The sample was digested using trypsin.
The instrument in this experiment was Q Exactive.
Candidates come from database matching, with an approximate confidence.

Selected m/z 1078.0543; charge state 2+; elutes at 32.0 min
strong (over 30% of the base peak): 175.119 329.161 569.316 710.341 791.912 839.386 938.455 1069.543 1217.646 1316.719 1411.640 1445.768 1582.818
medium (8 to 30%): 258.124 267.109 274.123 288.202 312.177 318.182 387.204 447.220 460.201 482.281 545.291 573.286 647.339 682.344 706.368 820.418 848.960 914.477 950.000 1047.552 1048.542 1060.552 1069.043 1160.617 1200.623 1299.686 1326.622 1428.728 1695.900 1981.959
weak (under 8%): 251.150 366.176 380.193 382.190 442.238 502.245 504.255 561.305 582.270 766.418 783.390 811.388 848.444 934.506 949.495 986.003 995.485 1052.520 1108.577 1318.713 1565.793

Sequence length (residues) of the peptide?
Length: 19 residues.

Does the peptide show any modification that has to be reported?
No, there is none to report.

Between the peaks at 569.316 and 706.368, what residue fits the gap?
A difference of 137.052 is observed; it matches histidine (H), residue mass 137.059.

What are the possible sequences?
WAAMLHEVGLNINHSGLHR
Confidence in the match: 99%

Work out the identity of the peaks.
- y1, 175.119
- int(LH), 251.150
- b2, 258.124
- int(HE), 267.109
- int(AAM), 274.123
- y2, 312.177
- b3, 329.161
- int(HEV), 366.176
- int(LHE), 380.193
- int(MLH), 382.190
- int(AAML), 387.204
- b4, 460.201
- y4, 482.281
- a5, 545.291
- y5, 569.316
- b5, 573.286
- a6, 682.344
- y6, 706.368
- b6, 710.341
- y14²⁺, 791.912
- a7, 811.388
- y7, 820.418
- b7, 839.386
- b8, 938.455
- y17²⁺, 949.495
- y17²⁺ iso1, 950.000
- b9, 995.485
- y9, 1047.552
- precursor-H2O²⁺, 1069.043
- precursor-NH3²⁺, 1069.543
- y10, 1160.617
- y11-NH3, 1200.623
- y11, 1217.646
- y12-NH3, 1299.686
- y12, 1316.719
- y13-NH3, 1428.728
- y13, 1445.768
- y14-NH3, 1565.793
- y14, 1582.818
- y15, 1695.900

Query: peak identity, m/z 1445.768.
Peak m/z 1445.768 -> y13: the last 13 residues (EVGLNINHSGLHR), charge 1+.

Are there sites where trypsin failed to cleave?
Zero.

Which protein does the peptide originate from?
Exopolyphosphatase (ppx, P0A269, Salmonella typhimurium), residues 365 to 383 (other genes whose proteins hold it: 7).